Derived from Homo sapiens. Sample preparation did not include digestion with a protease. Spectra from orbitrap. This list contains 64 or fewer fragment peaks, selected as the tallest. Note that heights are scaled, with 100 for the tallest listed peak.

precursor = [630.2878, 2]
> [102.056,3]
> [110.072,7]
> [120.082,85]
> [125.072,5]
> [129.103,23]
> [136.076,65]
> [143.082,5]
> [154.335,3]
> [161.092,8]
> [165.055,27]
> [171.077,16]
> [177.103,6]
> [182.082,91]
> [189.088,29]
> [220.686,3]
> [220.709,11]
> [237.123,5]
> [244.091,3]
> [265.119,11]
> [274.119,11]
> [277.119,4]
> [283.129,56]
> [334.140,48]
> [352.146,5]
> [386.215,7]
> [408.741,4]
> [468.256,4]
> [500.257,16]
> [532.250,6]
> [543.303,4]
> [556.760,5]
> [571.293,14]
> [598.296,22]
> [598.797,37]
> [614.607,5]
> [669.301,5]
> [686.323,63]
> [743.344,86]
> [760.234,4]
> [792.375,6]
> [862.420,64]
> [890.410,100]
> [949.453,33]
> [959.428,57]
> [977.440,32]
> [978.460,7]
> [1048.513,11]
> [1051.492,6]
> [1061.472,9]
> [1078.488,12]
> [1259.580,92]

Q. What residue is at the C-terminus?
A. Tyrosine, written Y.

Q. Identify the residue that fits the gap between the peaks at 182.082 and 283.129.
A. The two peaks differ by 101.047; this matches threonine (T), residue mass 101.048.

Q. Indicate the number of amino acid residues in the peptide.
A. Peptide length = 11 residues.

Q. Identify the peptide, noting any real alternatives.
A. RTQNADGFSTY (prob. 99%)

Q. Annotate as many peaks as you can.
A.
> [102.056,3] n/a
> [110.072,7] n/a
> [120.082,85] immonium F
> [125.072,5] n/a
> [129.103,23] n/a
> [136.076,65] immonium Y
> [143.082,5] n/a
> [154.335,3] n/a
> [161.092,8] int ST-CO
> [165.055,27] n/a
> [171.077,16] int ST-H2O
> [177.103,6] n/a
> [182.082,91] y1
> [189.088,29] int ST
> [220.686,3] n/a
> [220.709,11] n/a
> [237.123,5] n/a
> [244.091,3] int ADG
> [265.119,11] y2-H2O
> [274.119,11] n/a
> [277.119,4] n/a
> [283.129,56] y2
> [334.140,48] n/a
> [352.146,5] y3-H2O
> [386.215,7] b3
> [408.741,4] n/a
> [468.256,4] n/a
> [500.257,16] b4
> [532.250,6] n/a
> [543.303,4] a5
> [556.760,5] n/a
> [571.293,14] b5
> [598.296,22] n/a
> [598.797,37] n/a
> [614.607,5] n/a
> [669.301,5] b6-NH3
> [686.323,63] b6
> [743.344,86] b7
> [760.234,4] n/a
> [792.375,6] n/a
> [862.420,64] a8
> [890.410,100] b8
> [949.453,33] a9
> [959.428,57] b9-H2O
> [977.440,32] b9
> [978.460,7] n/a
> [1048.513,11] n/a
> [1051.492,6] n/a
> [1061.472,9] b10-NH3
> [1078.488,12] b10
> [1259.580,92] n/a